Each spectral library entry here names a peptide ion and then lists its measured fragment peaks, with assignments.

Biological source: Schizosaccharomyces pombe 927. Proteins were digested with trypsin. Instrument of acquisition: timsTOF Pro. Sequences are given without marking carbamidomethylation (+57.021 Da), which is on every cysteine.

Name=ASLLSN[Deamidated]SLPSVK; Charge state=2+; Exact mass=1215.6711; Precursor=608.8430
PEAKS
202.116: 3
209.509: 5
227.169: 4
246.181: 4 <y2>
254.151: 5 <b3-H2O>
266.147: 3
269.110: 3
271.142: 3
272.159: 6 <b3>
284.157: 6
284.655: 3
310.196: 3
314.203: 4
315.173: 3
315.205: 5 <y3-H2O>
316.161: 4
333.213: 17 <y3>
341.180: 3
343.200: 4
357.185: 3
357.245: 4
364.193: 4
367.239: 3 <b4-H2O>
385.173: 8
387.205: 4
401.258: 4
412.253: 7 <y4-H2O>
430.268: 64 <y4>
431.221: 3
441.181: 3
443.729: 4
466.235: 9
467.244: 4
472.272: 7 <b5>
499.250: 3
512.254: 4
543.356: 12 <y5>
545.737: 3
554.283: 17
565.322: 3
599.308: 17
612.330: 3
624.023: 4
627.280: 3
629.310: 8
630.383: 24 <y6>
631.314: 5
647.364: 5
654.343: 3
656.365: 3
686.343: 6
745.410: 58 <y7>
765.325: 3
766.438: 4
814.412: 4
814.434: 11 <y8-H2O>
829.411: 5
832.443: 100 <y8>
842.422: 7
922.474: 4
928.509: 4 <y9-NH3>
938.492: 5
945.527: 43 <y9>
984.496: 4
//
Match confidence: 0.99

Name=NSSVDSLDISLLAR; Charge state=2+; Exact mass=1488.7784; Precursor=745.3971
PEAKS
249.161: 14
253.093: 12
260.192: 8
271.102: 34 <b3-H2O>
289.113: 21 <b3>
297.118: 8
297.162: 11
333.170: 14
351.211: 8
355.240: 9
379.675: 8
392.190: 9
411.223: 15
415.221: 8 <internal VDSL>
461.201: 7
472.328: 10 <y4>
485.196: 8 <b5-H2O>
489.218: 8
495.848: 9
499.216: 10
502.685: 8
503.241: 10
506.211: 9
530.281: 8
536.265: 16
542.328: 8 <y5-NH3>
559.354: 74 <y5>
571.269: 17
573.214: 16 <b6-NH3>
573.602: 9
574.284: 13
591.316: 15
602.279: 17
619.305: 12
635.317: 8
647.377: 9
649.343: 20
652.358: 8
672.441: 67 <y6>
675.409: 25
735.025: 7
737.310: 11
738.851: 8
762.434: 44
772.414: 9
774.471: 12
787.466: 89 <y7>
796.376: 8
817.385: 10
846.519: 12
875.521: 41
900.550: 30 <y8>
901.377: 8
907.934: 8
940.547: 10
987.590: 27 <y9>
988.586: 39
1085.611: 8
1102.612: 100 <y10>
1102.656: 7
1201.673: 13 <y11>
1288.715: 7 <y12>
1426.762: 13
1491.762: 15
//
Match confidence: 0.99

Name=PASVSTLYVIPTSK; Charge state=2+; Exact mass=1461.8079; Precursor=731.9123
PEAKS
219.115: 6
235.148: 8
256.128: 14 <b3>
305.173: 5
327.199: 5
327.211: 7
336.193: 5
337.190: 29 <b4-H2O>
355.190: 6
355.200: 5 <b4>
361.191: 5
404.225: 4
414.232: 14 <y4-H2O>
432.244: 100 <y4>
442.233: 8 <b5>
443.228: 5
455.191: 4
465.233: 4 <internal STLY>
470.262: 8
477.276: 5
525.267: 15 <b6-H2O>
536.306: 10
541.295: 6
543.273: 21 <b6>
545.328: 43 <y5>
547.284: 6
564.302: 15
595.373: 4
619.698: 8
620.341: 13
629.369: 5
635.332: 5
638.346: 12 <b7-H2O>
639.354: 13 <y12-NH3(2+)>
642.845: 4
644.396: 25 <y6>
649.393: 6
651.333: 8
656.365: 16 <b7>
663.369: 8
678.399: 9
722.866: 4
722.906: 8 <prec-H2O(2+)>
734.420: 5
736.384: 4
738.414: 4
742.449: 5
750.409: 6
777.465: 5
801.410: 19 <b8-H2O>
803.419: 5
807.443: 20
807.464: 21 <y7>
820.436: 8
900.488: 5 <b9-H2O>
920.548: 16 <y8>
978.530: 7
1021.603: 16 <y9>
1023.590: 6
1031.586: 7 <b10>
1035.555: 13
1106.596: 12
1108.620: 15 <y10>
1463.810: 58
//
Match confidence: 0.99